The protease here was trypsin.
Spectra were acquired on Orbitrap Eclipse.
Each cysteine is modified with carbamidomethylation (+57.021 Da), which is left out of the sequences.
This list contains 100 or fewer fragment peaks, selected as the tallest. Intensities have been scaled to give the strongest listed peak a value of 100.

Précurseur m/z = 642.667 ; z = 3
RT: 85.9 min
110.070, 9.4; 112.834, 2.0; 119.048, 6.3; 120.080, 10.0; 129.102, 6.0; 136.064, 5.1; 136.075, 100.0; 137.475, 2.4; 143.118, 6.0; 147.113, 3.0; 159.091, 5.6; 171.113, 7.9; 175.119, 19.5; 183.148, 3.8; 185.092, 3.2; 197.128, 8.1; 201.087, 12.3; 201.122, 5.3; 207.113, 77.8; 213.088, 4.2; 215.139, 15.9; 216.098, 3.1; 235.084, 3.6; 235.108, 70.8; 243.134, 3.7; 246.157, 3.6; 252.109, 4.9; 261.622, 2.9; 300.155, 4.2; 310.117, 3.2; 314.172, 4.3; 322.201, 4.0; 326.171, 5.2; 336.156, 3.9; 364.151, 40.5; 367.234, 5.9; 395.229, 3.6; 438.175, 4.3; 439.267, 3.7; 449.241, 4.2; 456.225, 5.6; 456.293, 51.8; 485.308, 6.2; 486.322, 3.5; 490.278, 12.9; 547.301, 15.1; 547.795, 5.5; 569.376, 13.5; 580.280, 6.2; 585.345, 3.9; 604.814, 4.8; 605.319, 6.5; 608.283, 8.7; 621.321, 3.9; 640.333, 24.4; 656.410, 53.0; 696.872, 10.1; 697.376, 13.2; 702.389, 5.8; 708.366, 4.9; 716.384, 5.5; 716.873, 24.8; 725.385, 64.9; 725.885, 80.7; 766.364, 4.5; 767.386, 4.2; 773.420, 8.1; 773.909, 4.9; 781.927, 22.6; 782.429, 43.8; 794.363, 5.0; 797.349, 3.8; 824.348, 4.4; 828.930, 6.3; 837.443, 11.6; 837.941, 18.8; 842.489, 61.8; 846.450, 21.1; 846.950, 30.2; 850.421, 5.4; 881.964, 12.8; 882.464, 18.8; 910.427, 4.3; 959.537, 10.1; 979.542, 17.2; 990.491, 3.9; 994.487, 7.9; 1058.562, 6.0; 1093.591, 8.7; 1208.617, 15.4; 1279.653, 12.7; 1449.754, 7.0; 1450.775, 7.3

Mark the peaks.
Imm-H	110.07
Imm-Y	136.08
internal IG-CO	143.12
Imm-W	159.09
internal IG	171.11
y1	175.12
internal AE	201.09
internal SL	201.12
a2	207.11
internal EI-CO	215.14
b2	235.11
internal EI	243.13
y2	246.16
internal NH	252.11
internal EIG	300.16
internal AEI	314.17
a3	336.16
b3	364.15
internal ADNH	438.18
y4-NH3	439.27
y4	456.29
y8^2	490.28
y9^2	547.30
y5	569.38
y10^2	604.81
y10^2+i	605.32
y11^2	640.33
y6	656.41
y12^2	696.87
y12^2+i	697.38
y13-H2O^2	716.38
y13-NH3^2	716.87
y13^2	725.39
y13^2+i	725.89
y14-NH3^2	773.42
y14^2	781.93
y15-H2O^2	837.44
y15-NH3^2	837.94
y7	842.49
y15^2	846.45
y15^2+i	846.95
y16^2	881.96
y16^2+i	882.46
y8	979.54
y9	1093.59
y10	1208.62
y11	1279.65
y13	1449.75

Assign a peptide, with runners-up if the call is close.
YAEIGLADNHWSLPLAR
Conf.: almost certain, 99%